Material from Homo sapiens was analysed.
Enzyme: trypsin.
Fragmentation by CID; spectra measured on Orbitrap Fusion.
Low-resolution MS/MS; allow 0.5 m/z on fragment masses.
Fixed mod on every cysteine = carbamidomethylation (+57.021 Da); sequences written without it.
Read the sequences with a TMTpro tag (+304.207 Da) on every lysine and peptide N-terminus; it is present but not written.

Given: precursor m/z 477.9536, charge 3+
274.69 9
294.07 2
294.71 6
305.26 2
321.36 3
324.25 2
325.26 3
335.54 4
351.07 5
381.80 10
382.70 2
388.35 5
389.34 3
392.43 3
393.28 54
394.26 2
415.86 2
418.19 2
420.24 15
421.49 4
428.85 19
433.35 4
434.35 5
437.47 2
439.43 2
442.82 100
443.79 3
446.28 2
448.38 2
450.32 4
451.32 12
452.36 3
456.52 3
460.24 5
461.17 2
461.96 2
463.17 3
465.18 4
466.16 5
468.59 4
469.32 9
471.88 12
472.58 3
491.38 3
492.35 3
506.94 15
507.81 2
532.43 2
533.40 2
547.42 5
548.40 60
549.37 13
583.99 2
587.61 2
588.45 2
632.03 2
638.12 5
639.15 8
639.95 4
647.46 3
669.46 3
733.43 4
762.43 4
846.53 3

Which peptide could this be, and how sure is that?
DLHDVPK
P(correct): 99%

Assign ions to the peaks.
b5++ (442.82), y2 (548.40), b4++ (393.28), y6++ (506.94), b1 (420.24), y2 13C (549.37), y1 (451.32), precursor-H2O+++ (471.88), y4++ (381.80), y2++ (274.69), y5++ (450.32), y4 (762.43), y3 (647.46), y1 13C (452.36), b2 (533.40)

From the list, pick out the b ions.
b1, b2, b4 and b5.

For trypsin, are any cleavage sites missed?
No missed sites.

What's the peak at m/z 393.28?
The peak at m/z 393.28 is assigned to b4++, which represents the first 4 residues (DLHD), charge 2+.

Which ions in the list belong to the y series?
y1, y2, y3, y4, y5 and y6.